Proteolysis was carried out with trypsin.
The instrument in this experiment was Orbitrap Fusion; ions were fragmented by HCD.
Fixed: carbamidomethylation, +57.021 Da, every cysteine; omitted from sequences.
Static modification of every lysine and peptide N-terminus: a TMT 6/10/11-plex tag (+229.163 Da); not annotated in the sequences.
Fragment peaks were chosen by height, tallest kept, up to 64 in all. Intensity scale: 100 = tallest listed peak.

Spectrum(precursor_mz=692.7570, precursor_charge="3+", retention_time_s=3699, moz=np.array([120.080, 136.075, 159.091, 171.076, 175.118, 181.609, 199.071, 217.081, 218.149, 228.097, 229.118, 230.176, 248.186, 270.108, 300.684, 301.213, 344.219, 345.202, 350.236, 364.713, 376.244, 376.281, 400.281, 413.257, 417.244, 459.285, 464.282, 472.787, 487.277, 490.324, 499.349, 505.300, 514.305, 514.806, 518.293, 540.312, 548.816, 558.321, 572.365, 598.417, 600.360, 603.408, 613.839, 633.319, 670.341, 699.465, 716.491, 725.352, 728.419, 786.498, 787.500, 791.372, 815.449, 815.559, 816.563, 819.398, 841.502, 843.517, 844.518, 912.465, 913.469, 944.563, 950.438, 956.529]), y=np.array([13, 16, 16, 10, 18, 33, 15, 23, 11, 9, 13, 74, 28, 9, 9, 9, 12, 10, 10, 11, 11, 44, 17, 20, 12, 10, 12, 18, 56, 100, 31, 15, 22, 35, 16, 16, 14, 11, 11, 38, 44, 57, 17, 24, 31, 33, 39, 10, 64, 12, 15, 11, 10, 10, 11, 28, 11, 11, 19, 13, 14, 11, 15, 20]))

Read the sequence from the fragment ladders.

The precursor ion at m/z 692.7570 carries charge 3+, so its neutral mass is 2075.249 Da.

y series, read from the C-terminus, beginning at water plus a proton (19.018):
y1 376.281: +357.263 = K(+229.16)
y2 490.324: +114.043 = N
y3 603.408: +113.084 = L/I
y4 716.491: +113.083 = L/I
y5 815.559: +99.068 = V
Remaining mass between the last y ion and MH+: 1260.70 = a gap, left open

With a proton (1.007) as the starting point, the b ladder from the N-terminus reads:
b1 301.213: +300.206 = A with the terminal +229.16
b2 400.281: +99.068 = V
b3 499.349: +99.068 = V
b4 598.417: +99.068 = V
b5 699.465: +101.048 = T
b6 786.498: +87.033 = S
b7 843.517: +57.019 = G
b8 944.563: +101.046 = T

Given the precursor mass, the b ion at 944.563 and the y ion at 815.559 break bonds that are 317.14 apart: a gap, left open

That gives AVVVTSGT<gap 317.14>VLLNK; these steps do not settle the rest. L is written for L/I.

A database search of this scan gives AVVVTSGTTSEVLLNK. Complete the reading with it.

317.14 = TSE (calculated 317.122)
Its calculated mass is 2075.224 Da, and the precursor gives 2075.249.

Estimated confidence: 0.99
Peak labels: 376.281: y1 +K; 490.324: y2 +N; 603.408: y3 +L; 716.491: y4 +L; 815.559: y5 +V; 301.213: b1 +A; 400.281: b2 +V; 499.349: b3 +V; 598.417: b4 +V; 699.465: b5 +T; 786.498: b6 +S; 843.517: b7 +G; 944.563: b8 +T; 350.236: y4-NH3++